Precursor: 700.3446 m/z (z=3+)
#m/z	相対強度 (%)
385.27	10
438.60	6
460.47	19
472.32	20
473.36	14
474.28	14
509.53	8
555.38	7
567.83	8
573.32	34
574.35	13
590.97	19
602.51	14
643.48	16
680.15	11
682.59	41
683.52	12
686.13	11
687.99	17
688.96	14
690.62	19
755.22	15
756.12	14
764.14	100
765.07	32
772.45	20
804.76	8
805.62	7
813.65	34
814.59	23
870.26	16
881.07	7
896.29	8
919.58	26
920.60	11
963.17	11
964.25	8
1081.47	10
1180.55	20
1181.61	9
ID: SSGEIVYC(cam)GQVFEK(carb)SPLR, 90%
Chemical formula: C91H143N25O30S
Matched intensity: 65%
Bonds covered: 11 of 17
Explained peaks:
385.27,y3
460.47,y7^2+
472.32,y4
555.38,b6-18
573.32,b6
574.35,b6 M+1
590.97,b11^2+
602.51,y10^2+
643.48,y5
682.59,y11^2+
764.14,y12^2+
772.45,y6
813.65,y13^2+
870.26,y14^2+
896.29,b8
919.58,y7
920.60,y7 M+1
963.17,y16^2+ or b17^2+
1081.47,b10
1180.55,b11
1181.61,b11 M+1

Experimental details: Species listed for the study: Homo sapiens and Mus musculus. Polysome or detergent-resistant aggregate proteins precipitated with methanol-chloroform, reduced, alkylated and trypsin digested in urea. Peptides were separated by nanoLC on a C18 EASY-Spray column and analysed by data-dependent MS/MS on a Q Exactive Plus or Orbitrap Elite. Sample details: method: CID, ion trap MS/MS peak list (MaxQuant). The protein sample was treated with trypsin for digestion. Fragment masses are of low resolution, good to about 0.5 m/z.